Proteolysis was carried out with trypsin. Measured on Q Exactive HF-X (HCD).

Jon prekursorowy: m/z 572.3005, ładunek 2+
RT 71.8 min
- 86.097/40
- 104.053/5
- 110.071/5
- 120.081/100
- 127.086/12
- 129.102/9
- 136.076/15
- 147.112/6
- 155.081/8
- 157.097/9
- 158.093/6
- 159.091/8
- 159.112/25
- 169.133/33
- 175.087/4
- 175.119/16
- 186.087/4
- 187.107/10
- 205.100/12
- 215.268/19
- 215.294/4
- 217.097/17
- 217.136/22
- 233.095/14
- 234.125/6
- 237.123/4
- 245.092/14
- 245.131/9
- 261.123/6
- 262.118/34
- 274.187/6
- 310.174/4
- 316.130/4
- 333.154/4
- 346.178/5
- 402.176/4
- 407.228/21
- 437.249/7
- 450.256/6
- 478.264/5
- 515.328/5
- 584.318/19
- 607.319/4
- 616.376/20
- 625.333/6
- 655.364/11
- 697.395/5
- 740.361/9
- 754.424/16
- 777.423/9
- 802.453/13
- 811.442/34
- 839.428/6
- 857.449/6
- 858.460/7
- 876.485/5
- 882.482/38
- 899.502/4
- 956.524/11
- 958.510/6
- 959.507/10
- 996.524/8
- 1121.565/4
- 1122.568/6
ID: FNAGGLFYVR, probability 99%
Modified residues: none
Molecular formula: C55H78N14O13
Monoisotopic mass: 1142.5873 Da
Intensity explained: 47%
Bonds covered: 9 of 9
Observed mass: 1142.586 Da
Interpreted peaks: imm F (120.081) | imm L/I (86.097) | y8 (882.482) | b2 (262.118) | y7 (811.442) | y4 (584.318) | y1 (175.119) | y6 (754.424) | imm Y (136.076) | b2-NH3 (245.092) | y9 (996.524) | y3 (437.249) | y2 (274.187) | a2 (234.125) | y1-NH3 (158.093) | y5 (697.395) | b3-NH3 (316.130) | b3 (333.154) | internal-NA (186.087)
Likely also present: LLHDQLGVVDFAPYK, 3+, precursor 572.31. Ions: y1 (147.112) | y2 (310.174) | y3 (407.228) | y4 (478.264) | b5 (607.319) | y5 (625.333) | y6 (740.361) | b7 (777.423) | y7 (839.428)